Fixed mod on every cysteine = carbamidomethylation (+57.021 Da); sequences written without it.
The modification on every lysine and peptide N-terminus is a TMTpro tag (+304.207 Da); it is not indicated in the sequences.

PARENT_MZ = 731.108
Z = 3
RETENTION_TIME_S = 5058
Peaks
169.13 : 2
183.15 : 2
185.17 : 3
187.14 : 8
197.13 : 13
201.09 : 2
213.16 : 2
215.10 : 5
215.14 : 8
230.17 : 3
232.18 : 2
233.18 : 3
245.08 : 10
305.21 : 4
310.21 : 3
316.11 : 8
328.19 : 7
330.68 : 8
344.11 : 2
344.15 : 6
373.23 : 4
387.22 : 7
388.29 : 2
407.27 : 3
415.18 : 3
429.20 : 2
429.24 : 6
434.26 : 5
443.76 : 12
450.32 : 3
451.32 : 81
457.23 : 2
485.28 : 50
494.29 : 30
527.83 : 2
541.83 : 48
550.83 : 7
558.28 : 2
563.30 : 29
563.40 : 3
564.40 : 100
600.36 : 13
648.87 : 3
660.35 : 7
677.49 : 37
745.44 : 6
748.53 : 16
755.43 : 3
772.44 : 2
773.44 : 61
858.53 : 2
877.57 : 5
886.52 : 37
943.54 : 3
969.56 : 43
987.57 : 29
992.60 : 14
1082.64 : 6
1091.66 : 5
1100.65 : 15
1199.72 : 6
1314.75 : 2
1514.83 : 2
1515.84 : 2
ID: EEPILTLVDEAIIK
Probability correct: 0.99
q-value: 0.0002 | Taxon: Mus musculus
Fragment matches:
| m/z | ion |
|---|---|
| 451.32 | y_1 |
| 564.40 | y_2 |
| 677.49 | y_3 |
| 748.53 | y_4 |
| 877.57 | y_5 |
| 992.60 | y_6 |
| 1091.66 | y_7 |
| 434.26 | b_1 |
| 563.30 | b_2 |
| 660.35 | b_3 |
| 773.44 | b_4 |
| 886.52 | b_5 |
| 987.57 | b_6 |
| 1100.65 | b_7 |
| 1199.72 | b_8 |
| 1314.75 | b_9 |
| 1514.83 | b_11 |
| 755.43 | b_4-H2O |
| 969.56 | b_6-H2O |
| 1082.64 | b_7-H2O |
| 745.44 | a_4 |
| 858.53 | a_5 |
| 185.17 | LV-CO internal |
| 187.14 | LT-CO internal |
| 197.13 | LT-H2O internal |
| 201.09 | EA internal |
| 213.16 | LV internal |
| 215.10 | VD internal |
| 215.14 | LT internal |
| 245.08 | DE internal |
| 316.11 | DEA internal |
| 328.19 | LVD internal |
| 344.15 | VDE internal |
| 415.18 | VDEA internal |
| 429.20 | DEAI internal |
| 429.24 | TLVD internal |
| 457.23 | LVDE internal |
| 305.21 | cleaved tag |
| 1515.84 | b_11 isotope |

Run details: Organism: Mus musculus. Proximity biotinylation with an Arl13b-TurboID knock-in mouse was used to map the proteome of primary cilia in brain and compare it with kidney cilia. Streptavidin-enriched biotinylated proteins from TurboID and control tissues were quantified by multiplexed TMTpro proteomics after high-pH fractionation. The sample: extract: streptavidin-enriched biotinylated proteins; fraction: fraction 5. Protease used: trypsin. Acquired with HCD fragmentation.